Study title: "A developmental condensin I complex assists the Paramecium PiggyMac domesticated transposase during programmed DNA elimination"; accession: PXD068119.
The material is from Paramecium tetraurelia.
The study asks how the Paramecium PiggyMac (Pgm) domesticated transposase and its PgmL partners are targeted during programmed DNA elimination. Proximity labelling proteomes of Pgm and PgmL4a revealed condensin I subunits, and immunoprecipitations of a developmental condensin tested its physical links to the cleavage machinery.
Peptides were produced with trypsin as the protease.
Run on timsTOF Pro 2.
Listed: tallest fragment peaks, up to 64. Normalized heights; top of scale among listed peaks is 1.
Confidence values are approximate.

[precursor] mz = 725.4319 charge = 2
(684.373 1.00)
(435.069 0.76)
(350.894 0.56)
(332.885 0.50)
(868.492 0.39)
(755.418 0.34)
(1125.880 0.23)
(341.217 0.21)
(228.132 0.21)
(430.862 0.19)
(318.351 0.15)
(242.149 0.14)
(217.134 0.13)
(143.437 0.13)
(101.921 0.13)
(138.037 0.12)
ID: LNLLQLAPGGQLGR (90%)
Theoretical neutral mass: 1448.8463 Da
Bonds covered: 4 of 13
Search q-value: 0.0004
From protein: Large ribosomal subunit protein uL4 (GSPATT00023827001, Q3SEA6)
Order not shown by the fragments: L1-N2, L4-Q5, L6-A7, P8-R14
Assigned peaks: 684.373: y7, 868.492: y9, 228.132: b2, 341.217: b3, 242.149: int(LQ)